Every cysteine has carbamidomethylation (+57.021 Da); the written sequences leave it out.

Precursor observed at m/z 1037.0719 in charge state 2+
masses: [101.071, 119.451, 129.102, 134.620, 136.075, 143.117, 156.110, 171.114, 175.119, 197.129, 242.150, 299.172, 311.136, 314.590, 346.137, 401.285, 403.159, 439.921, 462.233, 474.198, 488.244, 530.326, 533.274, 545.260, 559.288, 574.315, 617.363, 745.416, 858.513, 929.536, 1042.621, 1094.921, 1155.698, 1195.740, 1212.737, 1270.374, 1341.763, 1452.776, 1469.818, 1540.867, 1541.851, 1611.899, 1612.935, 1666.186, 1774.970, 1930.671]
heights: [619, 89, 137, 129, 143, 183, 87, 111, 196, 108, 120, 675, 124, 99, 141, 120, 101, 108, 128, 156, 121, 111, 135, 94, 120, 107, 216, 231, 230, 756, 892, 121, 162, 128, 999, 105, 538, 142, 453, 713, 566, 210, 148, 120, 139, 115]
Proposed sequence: GLQYAAQEGLLALQSELLR
Conf.: 99%
PTMs: none; Molecular formula: C92H153N25O29; Precursor error: +1.3 ppm; Intensity explained: 72%; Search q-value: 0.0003; Source protein: Lipopolysaccharide-binding protein (LBP, P18428)
What each peak is: immonium Q at 101.071 | immonium Y at 136.075 | a2 at 143.117 | b2 at 171.114 | y1 at 175.119 | int(LQ) at 242.150 | b3 at 299.172 | y3 at 401.285 | b4 at 462.233 | y4 at 530.326 | b5 at 533.274 | y5 at 617.363 | y6 at 745.416 | y7 at 858.513 | y8 at 929.536 | y9 at 1042.621 | y10 at 1155.698 | y11 at 1212.737 | y12 at 1341.763 | y13 at 1469.818 | y14 at 1540.867 | y15 at 1611.899 | y16 at 1774.970

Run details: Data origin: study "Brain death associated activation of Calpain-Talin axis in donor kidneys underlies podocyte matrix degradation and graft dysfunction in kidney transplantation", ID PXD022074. The sample comes from Homo sapiens. The sample: run type: fraction series; material: kidney cortex biopsy, pooled; fraction: gel slice 12. Protein digestion was performed with trypsin. Measurements were performed with Q Exactive HF as the instrument.